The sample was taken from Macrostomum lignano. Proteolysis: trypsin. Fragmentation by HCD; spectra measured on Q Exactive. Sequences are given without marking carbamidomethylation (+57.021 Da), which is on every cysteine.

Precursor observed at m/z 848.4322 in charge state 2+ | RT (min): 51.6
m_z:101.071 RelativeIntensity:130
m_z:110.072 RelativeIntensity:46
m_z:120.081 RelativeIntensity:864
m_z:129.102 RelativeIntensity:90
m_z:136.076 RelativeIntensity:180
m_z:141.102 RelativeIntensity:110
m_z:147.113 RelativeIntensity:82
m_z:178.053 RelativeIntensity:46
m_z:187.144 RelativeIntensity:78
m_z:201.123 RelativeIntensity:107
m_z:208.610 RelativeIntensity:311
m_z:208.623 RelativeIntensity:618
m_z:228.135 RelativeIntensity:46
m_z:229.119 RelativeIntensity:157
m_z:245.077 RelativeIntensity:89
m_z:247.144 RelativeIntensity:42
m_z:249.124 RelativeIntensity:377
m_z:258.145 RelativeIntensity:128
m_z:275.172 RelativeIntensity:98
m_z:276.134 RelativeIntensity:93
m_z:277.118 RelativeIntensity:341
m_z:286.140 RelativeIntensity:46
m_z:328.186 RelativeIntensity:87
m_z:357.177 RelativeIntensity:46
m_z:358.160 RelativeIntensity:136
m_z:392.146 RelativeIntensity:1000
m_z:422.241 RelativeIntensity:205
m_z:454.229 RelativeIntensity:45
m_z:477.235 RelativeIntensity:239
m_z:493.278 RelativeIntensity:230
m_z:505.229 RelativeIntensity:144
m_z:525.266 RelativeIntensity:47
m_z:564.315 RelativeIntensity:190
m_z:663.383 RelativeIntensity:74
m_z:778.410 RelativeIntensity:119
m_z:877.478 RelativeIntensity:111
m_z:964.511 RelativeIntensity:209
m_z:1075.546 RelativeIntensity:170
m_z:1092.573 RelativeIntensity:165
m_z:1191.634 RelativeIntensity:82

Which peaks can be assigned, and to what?
y1 (147.113), y2 (275.172), y3 (422.241), y4 (493.278), y5 (564.315), y6 (663.383), y7 (778.410), y8 (877.478), y9 (964.511), y10 (1092.573), y11 (1191.634), b2 (277.118), b3 (392.146), b4 (505.229), y1-H2O (129.102), y2-NH3 (258.145), y10-NH3 (1075.546), a2 (249.124), a4 (477.235), int. DL-CO (201.123), int. VQ (228.135), int. DL (229.119), int. ED (245.077), int. FQ (276.134), int. DVA (286.140), int. DLV (328.186), int. DVAA (357.177), int. EDL (358.160), Q immonium (101.071), F immonium (120.081)

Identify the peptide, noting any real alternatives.
FEDLVQSVDVAAFQK
Match probability: 0.99

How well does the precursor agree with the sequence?
The expected m/z is 848.4331, making the error -1.0 ppm.

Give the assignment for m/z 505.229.
Peak at m/z 505.229, assigned b4: the first 4 residues (FEDL), charge 1+.

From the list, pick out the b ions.
b2, b3 and b4.

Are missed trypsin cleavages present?
Zero.